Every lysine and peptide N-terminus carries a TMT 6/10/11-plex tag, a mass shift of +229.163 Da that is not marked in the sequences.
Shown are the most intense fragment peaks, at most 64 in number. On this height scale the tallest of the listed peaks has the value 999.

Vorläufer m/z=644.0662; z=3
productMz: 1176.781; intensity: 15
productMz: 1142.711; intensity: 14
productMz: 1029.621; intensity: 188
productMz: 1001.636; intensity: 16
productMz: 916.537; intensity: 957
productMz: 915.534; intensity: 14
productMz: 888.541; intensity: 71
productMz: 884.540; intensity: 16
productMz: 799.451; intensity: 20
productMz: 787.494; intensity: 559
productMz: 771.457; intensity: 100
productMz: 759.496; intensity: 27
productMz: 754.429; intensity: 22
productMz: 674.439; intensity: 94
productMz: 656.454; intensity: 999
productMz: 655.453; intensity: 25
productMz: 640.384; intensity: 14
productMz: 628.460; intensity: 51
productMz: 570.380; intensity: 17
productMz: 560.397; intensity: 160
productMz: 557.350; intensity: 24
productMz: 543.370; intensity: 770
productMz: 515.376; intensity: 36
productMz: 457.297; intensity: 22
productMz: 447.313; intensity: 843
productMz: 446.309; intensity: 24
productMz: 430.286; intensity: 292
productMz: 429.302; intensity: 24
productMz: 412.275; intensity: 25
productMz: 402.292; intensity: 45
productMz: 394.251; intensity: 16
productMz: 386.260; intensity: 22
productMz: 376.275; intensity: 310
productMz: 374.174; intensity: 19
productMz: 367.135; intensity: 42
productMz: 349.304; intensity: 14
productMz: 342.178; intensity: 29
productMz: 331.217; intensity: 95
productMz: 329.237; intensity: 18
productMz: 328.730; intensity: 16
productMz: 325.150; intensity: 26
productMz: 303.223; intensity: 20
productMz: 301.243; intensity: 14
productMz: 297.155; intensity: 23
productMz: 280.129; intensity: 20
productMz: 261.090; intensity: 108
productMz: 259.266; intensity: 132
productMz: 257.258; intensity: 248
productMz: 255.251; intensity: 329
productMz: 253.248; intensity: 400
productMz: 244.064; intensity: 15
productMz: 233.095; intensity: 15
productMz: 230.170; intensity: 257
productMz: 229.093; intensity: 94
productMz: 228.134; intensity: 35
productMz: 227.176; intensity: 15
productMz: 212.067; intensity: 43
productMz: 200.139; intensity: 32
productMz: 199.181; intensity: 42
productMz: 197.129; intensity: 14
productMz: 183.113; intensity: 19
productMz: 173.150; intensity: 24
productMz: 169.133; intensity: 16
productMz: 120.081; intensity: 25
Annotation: 376.28 y1 +K, 447.31 y2 +A, 560.40 y3 +I, 674.44 y4 +N, 331.22 b1 +T, 430.29 b2 +V, 543.37 b3 +L, 656.45 b4 +I, 787.49 b5 +M, 916.54 b6 +E, 1029.62 b7 +L, 1142.71 b8 +I, 429.30 y2-H2O, 771.46 y5-NH3, 884.54 y6-NH3, 412.28 b2-H2O, 303.22 a1, 402.29 a2, 515.38 a3, 628.46 a4, 759.50 a5, 888.54 a6, 199.18 LI-CO internal, 200.14 IN-CO internal, 227.18 LI internal, 228.13 IN internal, 229.09 NN internal, 233.10 ME-CO internal, 261.09 ME internal, 342.18 INN internal, 374.17 IME internal, 230.17 intact tag
First choice: TVLIMELINNIAK (prob. 99%)
Mods: only the fixed ones; Molecular formula: C82[13C]8H158N18[15N]2O23S; Monoisotopic mass: 1929.1739 Da; Mass error: +1.5 ppm; Bond coverage: 12 of 12; Order not shown by the fragments: none

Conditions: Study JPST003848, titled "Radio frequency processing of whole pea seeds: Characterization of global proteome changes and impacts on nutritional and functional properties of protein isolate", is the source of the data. Sampled organism(s): Lathyrus oleraceus subsp. oleraceus. The sample: material: seed protein isolate. Protease used: trypsin. Acquired on Q Exactive.